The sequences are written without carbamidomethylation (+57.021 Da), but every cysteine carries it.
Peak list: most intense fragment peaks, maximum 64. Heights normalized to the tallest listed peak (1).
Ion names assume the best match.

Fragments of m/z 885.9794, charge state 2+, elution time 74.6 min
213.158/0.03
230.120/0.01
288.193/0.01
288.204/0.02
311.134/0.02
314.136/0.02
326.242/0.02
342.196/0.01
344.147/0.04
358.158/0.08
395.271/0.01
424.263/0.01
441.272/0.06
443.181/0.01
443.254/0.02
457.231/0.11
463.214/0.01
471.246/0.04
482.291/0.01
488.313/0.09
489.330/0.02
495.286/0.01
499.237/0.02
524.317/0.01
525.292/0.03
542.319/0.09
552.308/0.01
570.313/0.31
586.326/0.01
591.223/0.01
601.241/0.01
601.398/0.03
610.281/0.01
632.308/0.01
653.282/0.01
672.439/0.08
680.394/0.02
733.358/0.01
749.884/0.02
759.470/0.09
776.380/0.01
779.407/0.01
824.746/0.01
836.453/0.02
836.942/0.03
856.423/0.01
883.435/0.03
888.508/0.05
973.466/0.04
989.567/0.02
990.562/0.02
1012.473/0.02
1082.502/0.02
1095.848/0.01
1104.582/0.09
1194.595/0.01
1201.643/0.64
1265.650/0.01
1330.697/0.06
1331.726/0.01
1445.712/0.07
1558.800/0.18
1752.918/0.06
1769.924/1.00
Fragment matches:
288.204 y2
488.313 y4
601.398 y5
672.439 y6
759.470 y7
888.508 y8
989.567 y9
495.286 y9++
1104.582 y10
1201.643 y11
1330.697 y12
1445.712 y13
1558.800 y14
836.453 y15++
213.158 b2
326.242 b3
441.272 b4
570.313 b5
883.435 b8
1012.473 b9
552.308 b5-H2O
1265.650 b12-H2O
542.319 a5
314.136 PDT internal
358.158 IDE internal
471.246 LIDE internal
990.562 y9 isotope
Peptide call: VLIDEPDTESAISILR [almost certain, 99%]
Mods: none
Formula: C77H131N19O28
Calculated monoisotopic mass: 1769.9411 Da
Error: +1.8 ppm
Matched intensity: 56%
Bond coverage: 13 of 15
Protein: Chaperone protein ClpB (clpB, A0A1J7CHJ3)
Taxon: Flavobacterium johnsoniae
Precursor neutral mass: 1769.944 Da
Order not shown by the fragments: S13-I14, L15-R16

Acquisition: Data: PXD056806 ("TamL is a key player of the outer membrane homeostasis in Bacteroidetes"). Material from Flavobacterium johnsoniae was analysed. Recorded for this sample: medium: CYE medium. The proteins underwent trypsin digestion. The mass spectrometer was timsTOF Pro.